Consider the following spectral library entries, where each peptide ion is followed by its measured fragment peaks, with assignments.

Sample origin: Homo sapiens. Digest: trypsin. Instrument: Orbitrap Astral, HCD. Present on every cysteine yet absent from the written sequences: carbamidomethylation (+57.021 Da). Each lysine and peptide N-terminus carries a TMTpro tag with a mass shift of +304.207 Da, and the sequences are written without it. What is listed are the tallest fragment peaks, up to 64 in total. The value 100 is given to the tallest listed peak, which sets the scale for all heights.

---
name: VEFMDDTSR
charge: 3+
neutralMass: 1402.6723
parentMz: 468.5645
MZ: [112.087,115.086,120.080,158.092,171.076,175.119,188.646,189.086,203.118,230.169,231.060,231.113,245.122,249.121,251.119,273.121,284.133,288.126,290.145,303.153,305.213,338.646,345.189,346.171,363.197,363.219,373.181,376.285,401.128,404.282,412.918,416.730,460.213,478.225,484.221,501.251,505.329,517.272,531.219,533.324,558.638,565.330,575.241,576.225,593.251,622.327,622.412,627.339,628.613,629.396,639.048,645.267,650.644,652.397,662.382,680.392,689.919,724.294,757.343,758.362,811.423,839.462,871.367,1112.705]
intensity: [5,4,95,6,3,19,3,3,8,6,7,6,5,3,3,3,3,5,4,3,12,4,8,5,44,3,3,12,3,53,7,3,3,42,3,4,16,3,4,100,7,4,12,5,82,3,3,5,5,3,6,5,6,40,3,73,4,31,7,3,5,4,3,11]
assignment: ["immonium R-NH3",null,"immonium F","y1-NH3","int. TS-H2O","y1",null,"int. TS",null,null,"int. DD",null,"y2-NH3",null,null,null,null,"y5-H2O 2+",null,null,"tag ion",null,"y3-H2O","y3-NH3","y3",null,null,"a1",null,"b1",null,null,"y4-H2O","y4",null,null,"a2",null,null,"b2",null,null,"y5-H2O","y5-NH3","y5",null,null,null,null,null,null,null,null,"a3","b3-H2O","b3",null,"y6",null,null,null,null,"y7",null]
Certainty: secure

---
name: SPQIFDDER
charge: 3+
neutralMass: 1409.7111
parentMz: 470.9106
MZ: [115.086,120.081,144.080,158.092,175.119,194.650,222.149,226.118,233.180,251.113,252.095,253.666,304.160,305.223,323.224,328.114,332.107,333.154,343.178,343.214,370.132,374.233,378.126,391.248,392.245,403.219,403.911,419.187,427.299,451.323,453.242,490.305,496.281,499.181,500.847,505.291,506.326,571.362,576.051,578.318,579.316,579.375,592.697,596.866,602.882,615.330,617.360,621.248,640.526,653.358,658.026,681.282,685.415,697.861,705.864,709.398,730.439,732.838,733.003,769.390,777.343,785.535,794.365,871.426]
intensity: [14,46,7,7,43,19,7,17,8,7,8,19,75,9,10,9,8,7,9,18,13,11,7,10,92,14,22,22,15,8,11,7,10,12,19,17,8,7,49,6,10,7,12,13,10,26,100,8,27,23,23,79,9,14,45,40,11,9,22,7,12,11,59,7]
assignment: [null,"immonium F",null,"y1-NH3","y1",null,null,"int. PQ",null,null,null,null,"y2",null,null,null,null,null,null,null,null,null,"int. FDD",null,"b1",null,null,"y3",null,null,null,null,null,null,null,null,null,null,null,null,null,null,null,null,null,null,"b3",null,null,null,null,"y5",null,null,"p 2+",null,"b4",null,null,null,"y6-NH3",null,"y6",null]
Certainty: secure

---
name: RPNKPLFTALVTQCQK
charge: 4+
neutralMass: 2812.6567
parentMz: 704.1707
MZ: [159.076,185.091,195.076,201.087,230.113,230.169,232.140,272.069,278.113,281.679,296.124,305.215,329.127,354.189,358.219,370.208,403.722,418.299,425.231,438.235,447.238,451.320,459.754,461.315,521.660,536.007,545.004,545.339,547.341,562.351,573.699,579.378,582.697,583.033,606.723,616.055,616.370,635.075,643.733,697.977,707.374,731.464,739.410,778.448,781.491,781.985,803.507,806.439,808.498,816.999,817.503,860.044,867.470,873.550,874.045,875.465,893.473,923.584,946.497,964.507,965.095,968.511,1008.441,1093.546]
intensity: [10,8,14,9,15,10,8,9,9,9,10,12,9,18,17,8,8,15,10,43,18,59,10,10,15,16,22,46,24,19,13,30,8,72,9,35,21,9,20,10,47,10,51,11,19,37,28,33,12,15,100,12,11,12,64,20,26,21,7,13,13,12,8,11]
assignment: [null,null,null,null,"int. TQ",null,null,null,null,"y2-NH3 2+",null,"tag ion",null,null,null,"y3 2+",null,null,null,null,null,"y1",null,"b1","b8 3+",null,null,"b9 3+",null,"y2-NH3",null,"y2",null,"b10 3+",null,"b11 3+",null,null,null,null,null,"b7 2+","y3",null,null,"b8 2+",null,null,"b9-H2O 2+",null,"b9 2+",null,"y4",null,"b10 2+",null,null,"b11 2+",null,null,"b12-H2O 2+","y5",null,null]
Certainty: secure

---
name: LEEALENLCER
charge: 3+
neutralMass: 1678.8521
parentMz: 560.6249
MZ: [110.071,136.075,175.119,226.120,305.217,404.703,418.297,451.321,461.247,464.193,487.245,522.359,547.340,577.279,590.651,605.083,652.662,674.290,675.314,675.376,676.384,685.579,691.316,719.431,725.436,727.349,735.930,736.636,737.675,747.422,782.117,784.352,794.062,802.353,803.330,820.359,821.363,844.154,879.462,896.955,901.123,910.199,918.465,924.129,929.466,933.449,934.432,965.792,966.690,989.540,995.772,1016.370,1020.488,1050.306,1076.544,1082.812,1095.221,1115.129,1121.332,1169.133,1229.546,1268.675,1443.409,1565.706]
intensity: [13,25,12,18,12,15,40,15,11,48,15,12,41,22,14,14,14,12,16,13,100,24,72,12,17,13,11,16,18,74,21,21,32,13,19,34,35,12,21,18,15,11,11,24,19,12,27,22,14,12,16,14,28,15,12,15,28,14,11,13,21,18,15,12]
assignment: [null,null,"y1",null,"tag ion",null,"b1",null,null,"y3",null,null,"b2","y4",null,null,null,"y5-NH3",null,null,"b3",null,"y5","a4",null,null,null,null,null,"b4",null,null,null,"y6-H2O","y6-NH3","y6","y6 13C",null,null,null,null,null,null,null,null,"y7",null,null,null,"b6",null,null,null,null,null,null,null,null,null,null,null,null,null,null]
Certainty: secure